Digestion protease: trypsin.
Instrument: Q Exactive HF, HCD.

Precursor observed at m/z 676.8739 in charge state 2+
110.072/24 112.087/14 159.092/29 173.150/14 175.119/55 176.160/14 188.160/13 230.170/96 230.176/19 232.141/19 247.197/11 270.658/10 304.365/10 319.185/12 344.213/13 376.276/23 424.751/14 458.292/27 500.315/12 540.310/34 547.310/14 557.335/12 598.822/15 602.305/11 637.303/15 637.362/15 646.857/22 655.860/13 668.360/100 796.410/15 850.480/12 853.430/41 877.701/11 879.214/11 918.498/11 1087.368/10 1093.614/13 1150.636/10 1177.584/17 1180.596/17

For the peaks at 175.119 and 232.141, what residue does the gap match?
Gap 57.022: glycine (G), residue mass 57.021.

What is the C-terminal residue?
R, arginine.

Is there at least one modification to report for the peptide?
Yes, specifically a TMT 6/10/11-plex tag on the N-terminus.

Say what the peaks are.
y1 175.119, y2 232.141, y5 602.305, y7 796.410, y8 853.430, b1 344.213, b2 500.315, b3 557.335, b6++ 424.751, b3-NH3 540.310, b4-NH3 637.362, b7-NH3 918.498, p-NH3++ 668.360, imm(R-NH3) 112.087, imm(W) 159.092, cleaved tag 230.170

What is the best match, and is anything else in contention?
1. [+229.1629]-NRGPPPSWGR, 99%

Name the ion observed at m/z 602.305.
The identity of the m/z 602.305 peak is y5: the last 5 residues (PSWGR), charge 1+.